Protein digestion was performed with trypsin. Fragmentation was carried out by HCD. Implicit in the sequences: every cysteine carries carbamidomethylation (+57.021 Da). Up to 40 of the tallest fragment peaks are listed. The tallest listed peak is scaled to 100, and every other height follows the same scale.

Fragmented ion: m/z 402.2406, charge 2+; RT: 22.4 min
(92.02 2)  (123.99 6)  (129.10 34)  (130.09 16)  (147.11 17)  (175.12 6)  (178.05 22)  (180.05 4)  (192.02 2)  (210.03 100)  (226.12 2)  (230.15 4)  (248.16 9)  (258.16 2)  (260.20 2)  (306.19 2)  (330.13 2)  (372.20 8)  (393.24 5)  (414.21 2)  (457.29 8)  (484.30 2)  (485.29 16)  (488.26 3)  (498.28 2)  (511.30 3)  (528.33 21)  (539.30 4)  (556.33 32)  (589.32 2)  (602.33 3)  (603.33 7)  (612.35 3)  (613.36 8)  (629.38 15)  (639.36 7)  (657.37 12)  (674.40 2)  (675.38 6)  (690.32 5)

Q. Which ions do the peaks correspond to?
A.
129.10: y1-H2O
130.09: y1-NH3
147.11: y1
230.15: y2-H2O
248.16: y2
372.20: b3
393.24: parent-H2O^2
457.29: a4
485.29: b4
528.33: a5
539.30: b5-NH3
556.33: b5
629.38: a6
639.36: b6-H2O
657.37: b6

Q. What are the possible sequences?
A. RQSLATK [probable]